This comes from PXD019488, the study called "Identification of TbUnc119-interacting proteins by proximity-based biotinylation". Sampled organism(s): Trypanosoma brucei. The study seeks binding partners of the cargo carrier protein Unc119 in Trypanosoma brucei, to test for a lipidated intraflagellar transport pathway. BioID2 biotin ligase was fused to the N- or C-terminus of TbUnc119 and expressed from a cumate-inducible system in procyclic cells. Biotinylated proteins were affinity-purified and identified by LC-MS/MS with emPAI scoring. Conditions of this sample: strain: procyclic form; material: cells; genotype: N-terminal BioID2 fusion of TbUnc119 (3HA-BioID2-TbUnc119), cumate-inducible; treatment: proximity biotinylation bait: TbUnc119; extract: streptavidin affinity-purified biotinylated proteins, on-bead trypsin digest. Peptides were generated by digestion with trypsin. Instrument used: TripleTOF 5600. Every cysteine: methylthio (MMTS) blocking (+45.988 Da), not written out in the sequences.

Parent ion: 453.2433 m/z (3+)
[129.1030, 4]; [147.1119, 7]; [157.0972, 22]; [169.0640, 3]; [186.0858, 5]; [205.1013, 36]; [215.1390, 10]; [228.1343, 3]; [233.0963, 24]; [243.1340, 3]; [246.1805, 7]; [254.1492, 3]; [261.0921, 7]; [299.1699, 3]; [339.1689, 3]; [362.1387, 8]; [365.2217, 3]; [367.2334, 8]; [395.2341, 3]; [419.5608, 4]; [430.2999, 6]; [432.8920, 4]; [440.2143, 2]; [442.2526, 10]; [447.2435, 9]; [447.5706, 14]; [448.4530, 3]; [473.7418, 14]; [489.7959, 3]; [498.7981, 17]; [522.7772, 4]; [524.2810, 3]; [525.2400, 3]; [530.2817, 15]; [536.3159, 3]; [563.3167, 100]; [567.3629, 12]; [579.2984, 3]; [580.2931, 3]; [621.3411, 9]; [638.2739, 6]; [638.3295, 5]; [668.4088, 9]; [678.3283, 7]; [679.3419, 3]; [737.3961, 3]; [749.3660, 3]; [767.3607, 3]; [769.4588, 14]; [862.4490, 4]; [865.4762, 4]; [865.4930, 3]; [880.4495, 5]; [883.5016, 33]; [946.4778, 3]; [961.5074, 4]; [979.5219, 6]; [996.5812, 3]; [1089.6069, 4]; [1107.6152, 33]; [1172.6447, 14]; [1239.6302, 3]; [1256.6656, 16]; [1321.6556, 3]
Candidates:
- TMEINTTHAIVK, 99%
Mods: none
Elemental formula: C58H100N16O19S
Error: +0.7 ppm
Bonds covered: 10 of 11
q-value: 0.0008
Protein: Heat shock protein 83 (HSP83, P12861)
Residues: 608-619
Species: Trypanosoma brucei
Peaks accounted for: 147.1119 is y1 | 246.1805 is y2 | 430.2999 is y4 | 567.3629 is y5 | 668.4088 is y6 | 769.4588 is y7 | 883.5016 is y8 | 442.2526 is y8++ | 996.5812 is y9 | 498.7981 is y9++ | 563.3167 is y10++ | 1256.6656 is y11 | 419.5608 is y11+++ | 233.0963 is b2 | 362.1387 is b3 | 129.1030 is y1-H2O | 865.4930 is y8-H2O | 489.7959 is y9-H2O++ | 1107.6152 is y10-H2O | 1239.6302 is y11-NH3 | 205.1013 is a2 | 447.2435 is precursor-H2O+++ | 447.5706 is precursor-NH3+++ | 215.1390 is int(EI-CO) | 228.1343 is int(IN) | 243.1340 is int(EI) | 261.0921 is int(ME)